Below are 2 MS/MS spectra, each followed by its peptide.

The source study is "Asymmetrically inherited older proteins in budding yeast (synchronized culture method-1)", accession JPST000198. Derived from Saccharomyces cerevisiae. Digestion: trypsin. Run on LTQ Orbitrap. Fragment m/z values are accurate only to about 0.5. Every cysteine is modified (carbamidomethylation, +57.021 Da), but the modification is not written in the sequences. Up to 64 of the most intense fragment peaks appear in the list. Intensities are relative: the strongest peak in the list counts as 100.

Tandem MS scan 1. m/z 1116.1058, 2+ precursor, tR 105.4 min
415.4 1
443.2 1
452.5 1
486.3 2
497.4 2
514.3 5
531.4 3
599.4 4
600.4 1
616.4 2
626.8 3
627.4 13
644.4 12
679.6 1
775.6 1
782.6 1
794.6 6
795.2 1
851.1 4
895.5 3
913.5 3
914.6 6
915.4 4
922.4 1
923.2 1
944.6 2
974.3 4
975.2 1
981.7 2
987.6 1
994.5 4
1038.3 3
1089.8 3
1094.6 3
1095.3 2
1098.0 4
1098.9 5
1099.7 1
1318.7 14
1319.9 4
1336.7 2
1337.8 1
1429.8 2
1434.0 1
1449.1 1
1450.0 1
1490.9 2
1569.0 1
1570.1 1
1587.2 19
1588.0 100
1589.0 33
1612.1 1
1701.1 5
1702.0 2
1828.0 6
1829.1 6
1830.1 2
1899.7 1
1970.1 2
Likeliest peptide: GVINFIPGDPVQVTDQVLADK[Label:13C(6)], confident, 99%
Modifications: a heavy SILAC label on K21
Calculated mass: 2230.1941 Da
Bonds covered: 7 of 20
From protein: Delta-1-pyrroline-5-carboxylate dehydrogenase, mitochondrial (PUT2, P07275)
Observed mass: 2230.197 Da
Fragment matches: 794.6 [y7], 994.5 [y9], 1318.7 [y12], 1588.0 [y15], 1701.1 [y16], 851.1 [y16^2+], 981.7 [y18^2+], 1038.3 [y19^2+], 531.4 [b5], 644.4 [b6], 913.5 [b9], 514.3 [b5-NH3], 627.4 [b6-NH3], 1589.0 [y15 13C], 1702.0 [y16 13C]

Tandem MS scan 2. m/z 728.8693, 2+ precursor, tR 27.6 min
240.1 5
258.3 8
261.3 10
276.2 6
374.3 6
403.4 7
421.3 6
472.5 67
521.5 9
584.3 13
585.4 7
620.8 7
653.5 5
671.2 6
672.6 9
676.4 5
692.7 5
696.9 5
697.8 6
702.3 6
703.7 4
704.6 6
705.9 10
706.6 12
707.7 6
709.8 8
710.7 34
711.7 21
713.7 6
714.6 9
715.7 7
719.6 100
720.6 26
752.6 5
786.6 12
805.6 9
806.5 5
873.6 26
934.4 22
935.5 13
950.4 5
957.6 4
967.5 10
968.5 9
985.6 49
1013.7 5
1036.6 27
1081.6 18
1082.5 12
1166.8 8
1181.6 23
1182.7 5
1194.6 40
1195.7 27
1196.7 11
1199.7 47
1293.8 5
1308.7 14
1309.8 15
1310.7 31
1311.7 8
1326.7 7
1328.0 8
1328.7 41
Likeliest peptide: KEYYSNSLPVEK, confident, 99%
Modifications: none
Calculated mass: 1455.7246 Da
Bonds covered: 10 of 11
From protein: Ribonucleoside-diphosphate reductase small chain 2 (RNR4, P49723)
Observed mass: 1455.724 Da
Fragment matches: 276.2 [y2], 472.5 [y4], 585.4 [y5], 672.6 [y6], 786.6 [y7], 873.6 [y8], 1036.6 [y9], 1199.7 [y10], 1328.7 [y11], 258.3 [b2], 421.3 [b3], 584.3 [b4], 985.6 [b8], 1181.6 [b10], 1310.7 [b11], 240.1 [b2-H2O], 403.4 [b3-H2O], 967.5 [b8-H2O], 1293.8 [b11-NH3], 957.6 [a8], 719.6 [parent-H2O^2+]